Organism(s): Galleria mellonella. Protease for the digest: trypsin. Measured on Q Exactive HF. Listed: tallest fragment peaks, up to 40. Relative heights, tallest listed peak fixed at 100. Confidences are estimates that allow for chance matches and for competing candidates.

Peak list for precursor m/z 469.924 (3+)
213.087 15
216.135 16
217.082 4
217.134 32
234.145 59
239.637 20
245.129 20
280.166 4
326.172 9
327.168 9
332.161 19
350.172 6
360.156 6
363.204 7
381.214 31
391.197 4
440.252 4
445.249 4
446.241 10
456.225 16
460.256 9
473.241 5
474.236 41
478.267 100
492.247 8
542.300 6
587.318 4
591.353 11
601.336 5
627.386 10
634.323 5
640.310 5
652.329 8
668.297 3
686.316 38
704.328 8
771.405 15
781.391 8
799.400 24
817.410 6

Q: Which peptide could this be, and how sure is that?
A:
- ESKFPDLLPFSK - secure

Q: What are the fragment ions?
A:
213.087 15 int. PD
216.135 16 y2-18
217.082 4 b2
217.134 32 int. FP-28
234.145 59 y2
239.637 20 y4^2
245.129 20 int. FP
280.166 4 unassigned
326.172 9 int. PDL
327.168 9 b3-18
332.161 19 int. PFS
350.172 6 unassigned
360.156 6 int. FPD
363.204 7 y3-18
381.214 31 y3
391.197 4 unassigned
440.252 4 unassigned
445.249 4 int. LPFS
446.241 10 unassigned
456.225 16 unassigned
460.256 9 y4-18
473.241 5 int. FPDL
474.236 41 b4-18
478.267 100 y4
492.247 8 b4
542.300 6 unassigned
587.318 4 unassigned
591.353 11 y5
601.336 5 unassigned
627.386 10 unassigned
634.323 5 unassigned
640.310 5 unassigned
652.329 8 unassigned
668.297 3 unassigned
686.316 38 b6-18
704.328 8 b6
771.405 15 unassigned
781.391 8 unassigned
799.400 24 b7-18
817.410 6 b7

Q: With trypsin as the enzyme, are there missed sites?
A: 1 (after K3).